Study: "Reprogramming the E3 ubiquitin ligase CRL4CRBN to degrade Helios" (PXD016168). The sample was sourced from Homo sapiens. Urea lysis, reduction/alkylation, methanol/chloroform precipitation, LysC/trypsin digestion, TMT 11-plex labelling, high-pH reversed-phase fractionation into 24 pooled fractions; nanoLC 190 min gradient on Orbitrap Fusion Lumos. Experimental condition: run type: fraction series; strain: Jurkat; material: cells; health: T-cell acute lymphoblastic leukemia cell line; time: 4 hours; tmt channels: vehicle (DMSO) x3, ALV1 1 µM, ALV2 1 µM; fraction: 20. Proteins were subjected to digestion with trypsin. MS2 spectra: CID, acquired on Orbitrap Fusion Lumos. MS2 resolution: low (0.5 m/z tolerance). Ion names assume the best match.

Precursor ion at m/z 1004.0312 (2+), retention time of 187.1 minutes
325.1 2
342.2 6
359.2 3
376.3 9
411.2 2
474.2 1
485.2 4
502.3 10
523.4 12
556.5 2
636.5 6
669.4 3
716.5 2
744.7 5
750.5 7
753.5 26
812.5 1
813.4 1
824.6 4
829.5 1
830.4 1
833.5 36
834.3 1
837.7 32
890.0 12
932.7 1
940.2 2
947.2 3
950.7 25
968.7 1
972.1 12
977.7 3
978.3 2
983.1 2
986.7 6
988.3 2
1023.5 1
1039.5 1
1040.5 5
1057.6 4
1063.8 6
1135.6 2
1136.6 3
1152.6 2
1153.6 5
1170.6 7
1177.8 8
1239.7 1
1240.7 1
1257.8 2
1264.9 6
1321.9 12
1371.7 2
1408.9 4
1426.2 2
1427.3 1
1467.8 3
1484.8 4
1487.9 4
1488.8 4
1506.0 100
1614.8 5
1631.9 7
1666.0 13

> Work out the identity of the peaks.
376.3 y1, 523.4 y2, 636.5 y3, 750.5 y4, 837.7 y5, 950.7 y6, 1063.8 y7, 1177.8 y8, 1264.9 y9, 1321.9 y10, 1408.9 y11, 1506.0 y12, 753.5 y12^2, 1666.0 y13, 833.5 y13^2, 890.0 y14^2, 947.2 y15^2, 342.2 b3, 502.3 b4, 1057.6 b10, 1170.6 b11, 1371.7 b13, 1484.8 b14, 1631.9 b15, 359.2 y1-NH3, 1487.9 y12-H2O, 744.7 y12-H2O^2, 824.6 y13-H2O^2, 485.2 b4-NH3, 669.4 b6-NH3, 813.4 b8-NH3, 1039.5 b10-H2O, 1040.5 b10-NH3, 1152.6 b11-H2O, 1153.6 b11-NH3, 1239.7 b12-H2O, 1467.8 b14-NH3, 1614.8 b15-NH3

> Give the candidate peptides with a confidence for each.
{"NNLC[Carbamidomethyl]PSGSNIISNLFK[TMT6plex]": 0.99}

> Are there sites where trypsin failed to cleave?
None were missed.

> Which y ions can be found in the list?
y1, y2, y3, y4, y5, y6, y7, y8, y9, y10, y11, y12, y13, y14 and y15.

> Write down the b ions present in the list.
b3, b4, b10, b11, b13, b14 and b15.

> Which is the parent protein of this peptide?
CD81 antigen (CD81, P60033), residues 172 to 187.